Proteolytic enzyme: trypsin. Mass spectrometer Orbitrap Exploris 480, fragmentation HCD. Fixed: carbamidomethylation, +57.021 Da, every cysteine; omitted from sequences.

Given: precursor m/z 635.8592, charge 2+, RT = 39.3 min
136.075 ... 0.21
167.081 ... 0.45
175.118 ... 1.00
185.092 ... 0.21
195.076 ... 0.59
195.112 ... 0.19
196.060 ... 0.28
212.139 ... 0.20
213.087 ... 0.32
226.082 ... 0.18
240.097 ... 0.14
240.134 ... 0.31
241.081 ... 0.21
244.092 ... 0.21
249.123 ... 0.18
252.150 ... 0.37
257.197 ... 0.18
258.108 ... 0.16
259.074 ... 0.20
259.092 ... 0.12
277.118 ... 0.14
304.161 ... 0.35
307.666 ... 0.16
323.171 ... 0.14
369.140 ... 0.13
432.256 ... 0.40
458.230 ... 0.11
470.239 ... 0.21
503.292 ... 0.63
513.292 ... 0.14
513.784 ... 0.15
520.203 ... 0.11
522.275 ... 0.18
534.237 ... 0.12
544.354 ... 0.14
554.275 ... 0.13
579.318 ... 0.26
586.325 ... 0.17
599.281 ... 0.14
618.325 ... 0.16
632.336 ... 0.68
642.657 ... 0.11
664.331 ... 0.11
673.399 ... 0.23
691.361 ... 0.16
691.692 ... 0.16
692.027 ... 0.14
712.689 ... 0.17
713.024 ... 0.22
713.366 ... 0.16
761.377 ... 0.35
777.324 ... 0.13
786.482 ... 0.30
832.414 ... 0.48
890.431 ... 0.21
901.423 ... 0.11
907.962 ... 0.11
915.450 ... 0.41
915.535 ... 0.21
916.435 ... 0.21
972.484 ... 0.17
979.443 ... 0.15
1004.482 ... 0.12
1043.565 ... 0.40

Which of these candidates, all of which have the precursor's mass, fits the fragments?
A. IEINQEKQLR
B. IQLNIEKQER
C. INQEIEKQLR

Answer: C, INQEIEKQLR.

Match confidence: confident, 99%
Ion assignments: 175.118 -> y1; 513.292 -> y8-H2O^2; 513.784 -> y8-NH3^2; 544.354 -> y4; 579.318 -> y9^2; 673.399 -> y5; 786.482 -> y6; 915.535 -> y7